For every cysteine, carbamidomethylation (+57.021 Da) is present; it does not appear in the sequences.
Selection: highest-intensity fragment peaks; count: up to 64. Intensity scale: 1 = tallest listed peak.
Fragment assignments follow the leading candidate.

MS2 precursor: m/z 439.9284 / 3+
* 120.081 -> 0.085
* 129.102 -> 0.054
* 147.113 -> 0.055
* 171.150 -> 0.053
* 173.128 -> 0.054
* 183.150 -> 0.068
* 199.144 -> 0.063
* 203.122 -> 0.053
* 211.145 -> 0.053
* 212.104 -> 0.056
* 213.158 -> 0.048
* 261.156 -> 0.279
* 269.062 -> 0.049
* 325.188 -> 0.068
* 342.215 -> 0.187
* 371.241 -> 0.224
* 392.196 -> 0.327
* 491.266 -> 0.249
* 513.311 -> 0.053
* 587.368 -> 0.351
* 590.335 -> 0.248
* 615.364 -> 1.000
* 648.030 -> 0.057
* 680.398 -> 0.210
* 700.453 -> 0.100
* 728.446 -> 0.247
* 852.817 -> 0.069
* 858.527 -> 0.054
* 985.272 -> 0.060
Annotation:
147.113,y(1)+ +K
261.156,y(2)+ +N
392.196,y(3)+ +M
491.266,y(4)+ +V
590.335,y(5)+ +V
371.241,b(3)+ +TRL
615.364,b(5)+ +PF
728.446,b(6)+ +I
129.102,y(1)-H2O+
587.368,a(5)+
700.453,a(6)+
171.150,internal VV-CO
183.150,internal LP-CO
199.144,internal VV
211.145,internal LP
213.158,internal IV
120.081,immonium F
Likeliest peptide: TRLPFIVVMNK
Assignment confidence: 0.99
Calculated mass: 1316.7639 Da | Error: -0.4 ppm | Share of listed intensity explained: 78% | Backbone bonds with an ion: 7 of 10 | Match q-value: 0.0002 | Precursor neutral mass: 1316.763 Da | Stretches of unproven order: T1-L3, P4-F5

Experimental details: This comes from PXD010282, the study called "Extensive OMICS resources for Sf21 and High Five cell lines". The study covers Spodoptera frugiperda and Trichoplusia ni. Sample details: strain: High Five; material: cells; extract: tryptic peptides, high pH reversed-phase prefractionated; method: MaxQuant Andromeda peak list, HCD FTMS. The digestion used trypsin. Where isotope peaks gave a fragment's charge, it was converted to its singly charged m/z.